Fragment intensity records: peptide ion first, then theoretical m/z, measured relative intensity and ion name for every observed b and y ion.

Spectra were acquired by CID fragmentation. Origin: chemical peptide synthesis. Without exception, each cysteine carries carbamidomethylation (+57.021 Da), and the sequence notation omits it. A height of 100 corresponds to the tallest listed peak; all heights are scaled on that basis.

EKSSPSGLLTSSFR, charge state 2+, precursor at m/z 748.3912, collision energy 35
258.145:6% (b2)
322.187:2% (y2)
337.161:1% (b7 2+)
345.177:5% (b3)
409.219:5% (y3)
412.237:1% (y7 2+)
432.209:8% (b4)
450.245:1% (b9 2+)
484.264:1% (y9 2+)
496.251:15% (y4)
500.769:1% (b10 2+)
529.262:1% (b5)
532.790:5% (y10 2+)
544.285:2% (b11 2+)
576.306:4% (y11 2+)
597.299:27% (y5)
616.294:2% (b6)
661.335:2% (b13 2+)
673.315:2% (b7)
683.870:25% (y13 2+)
710.383:25% (y6)
786.399:5% (b8)
823.467:8% (y7)
880.489:13% (y8)
899.483:5% (b9)
967.521:11% (y9)
1000.531:2% (b10)
1064.573:100% (y10)
1087.563:1% (b11)
1151.605:31% (y11)
1174.595:1% (b12)
1238.638:58% (y12)
1321.663:2% (b13)
1366.733:1% (y13)

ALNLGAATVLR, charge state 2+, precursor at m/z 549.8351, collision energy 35
175.119:2% (y1)
185.128:4% (b2)
288.203:11% (y2)
299.171:23% (b3)
344.211:1% (y7 2+)
387.271:11% (y3)
400.753:1% (y8 2+)
412.255:30% (b4)
457.775:21% (y9 2+)
469.277:9% (b5)
488.319:24% (y4)
514.317:2% (y10 2+)
559.356:34% (y5)
611.351:9% (b7)
630.393:22% (y6)
687.415:100% (y7)
712.399:5% (b8)
800.499:15% (y8)
811.467:5% (b9)
914.542:17% (y9)
924.551:5% (b10)

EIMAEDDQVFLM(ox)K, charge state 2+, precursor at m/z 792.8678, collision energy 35
243.134:3% (b2)
294.148:13% (y2)
374.174:6% (b3)
391.217:1% (y6 2+)
407.232:29% (y3)
445.212:5% (b4)
506.244:1% (y8 2+)
554.301:100% (y4)
570.766:1% (y9 2+)
574.254:7% (b5)
606.284:9% (y10 2+)
653.369:20% (y5)
671.805:69% (y11 2+)
689.281:5% (b6)
728.347:2% (y12 2+)
781.428:9% (y6)
804.308:2% (b7)
896.455:19% (y7)
932.367:7% (b8)
1011.482:57% (y8)
1031.435:41% (b9)
1140.524:47% (y9)
1178.503:17% (b10)
1211.561:34% (y10)
1291.588:11% (b11)
1342.602:20% (y11)
1438.623:9% (b12)
1455.686:1% (y12)

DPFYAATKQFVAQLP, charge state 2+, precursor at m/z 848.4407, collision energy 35
357.213:1% (y3)
360.155:1% (b3)
428.250:2% (y4)
523.219:1% (b4)
527.319:1% (y5)
551.816:1% (y10 2+)
585.285:1% (b10 2+)
587.335:1% (y11 2+)
594.256:1% (b5)
634.819:2% (b11 2+)
665.293:2% (b6)
668.867:1% (y12 2+)
670.338:2% (b12 2+)
674.387:1% (y6)
734.367:31% (b13 2+)
742.401:1% (y13 2+)
766.341:2% (b7)
790.909:100% (b14 2+)
790.927:100% (y14 2+)
802.446:1% (y7)
894.436:1% (b8)
930.541:1% (y8)
1022.494:1% (b9)
1031.588:1% (y9)
1102.625:1% (y10)
1169.563:2% (b10)
1173.663:1% (y11)
1268.631:7% (b11)
1336.726:1% (y12)
1339.668:2% (b12)
1467.727:4% (b13)
1483.794:1% (y13)
1580.811:1% (b14)
1580.847:1% (y14)

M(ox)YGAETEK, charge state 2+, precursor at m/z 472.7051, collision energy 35
147.113:20% (y1)
276.155:4% (y2)
289.145:1% (y5 2+)
311.106:31% (b2)
368.127:8% (b3)
377.203:24% (y3)
439.165:10% (b4)
506.246:17% (y4)
568.207:6% (b5)
577.283:16% (y5)
634.304:100% (y6)
669.255:8% (b6)
797.368:14% (y7)
798.297:91% (b7)

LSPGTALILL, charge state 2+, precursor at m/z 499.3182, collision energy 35
201.123:4% (b2)
245.186:23% (y2)
298.176:1% (b3)
355.198:7% (b4)
358.270:36% (y3)
456.245:31% (b5)
471.354:100% (y4)
527.282:38% (b6)
542.391:17% (y5)
640.366:49% (b7)
643.439:2% (y6)
700.460:2% (y7)
753.451:32% (b8)
797.513:4% (y8)
866.535:22% (b9)
884.545:3% (y9)

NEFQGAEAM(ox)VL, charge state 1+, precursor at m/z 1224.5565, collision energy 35
378.206:1% (y3)
391.161:2% (b3)
449.243:1% (y4)
519.220:2% (b4)
576.241:2% (b5)
578.285:2% (y5)
647.278:4% (b6)
649.323:2% (y6)
706.344:8% (y7)
776.321:13% (b7)
834.403:7% (y8)
847.358:15% (b8)
981.471:19% (y9)
994.393:37% (b9)
1093.462:100% (b10)
1110.514:2% (y10)

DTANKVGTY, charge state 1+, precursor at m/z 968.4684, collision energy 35
283.129:1% (y2)
288.119:1% (b3)
340.150:1% (y3)
402.162:9% (b4)
439.219:1% (y4)
530.257:20% (b5)
567.314:13% (y5)
629.325:100% (b6)
681.357:11% (y6)
686.347:15% (b7)
752.394:13% (y7)
787.394:31% (b8)
853.441:36% (y8)

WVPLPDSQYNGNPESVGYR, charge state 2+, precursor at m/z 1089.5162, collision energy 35
338.182:1% (y2)
383.208:1% (b3)
395.204:3% (y3)
494.272:1% (y4)
496.292:1% (b4)
581.304:2% (y5)
593.345:1% (b5)
628.289:1% (y11 2+)
692.318:1% (y12 2+)
708.372:1% (b6)
710.347:1% (y6)
735.834:1% (y13 2+)
793.348:1% (y14 2+)
795.404:1% (b7)
807.400:7% (y7)
841.874:21% (y15 2+)
898.416:1% (y16 2+)
921.442:1% (y8)
923.462:1% (b8)
946.942:100% (y17 2+)
978.464:2% (y9)
996.477:1% (y18 2+)
1092.507:1% (y10)
1200.568:1% (b10)
1255.570:2% (y11)
1257.590:1% (b11)
1371.633:2% (b12)
1383.629:1% (y12)
1468.686:1% (b13)
1470.661:3% (y13)
1585.688:1% (y14)
1597.728:1% (b14)
1682.740:8% (y15)
1684.760:1% (b15)
1783.829:1% (b16)
1795.825:1% (y16)
1840.850:1% (b17)
1892.877:2% (y17)
1991.946:1% (y18)

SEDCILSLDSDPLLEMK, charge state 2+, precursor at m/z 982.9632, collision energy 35
332.109:1% (b3)
407.196:9% (y3)
492.139:4% (b4)
520.280:6% (y4)
605.224:11% (b5)
624.313:2% (y11 2+)
633.364:1% (y5)
680.855:4% (y12 2+)
718.308:26% (b6)
730.417:37% (y6)
737.397:2% (y13 2+)
805.340:9% (b7)
817.412:5% (y14 2+)
845.444:21% (y7)
874.926:5% (y15 2+)
918.424:28% (b8)
932.476:26% (y8)
939.447:9% (y16 2+)
1033.451:3% (b9)
1047.503:77% (y9)
1120.483:9% (b10)
1160.587:31% (y10)
1235.510:24% (b11)
1247.619:100% (y11)
1360.703:42% (y12)
1445.646:8% (b13)
1473.787:2% (y13)
1558.730:26% (b14)
1633.818:1% (y14)
1687.773:13% (b15)
1818.814:7% (b16)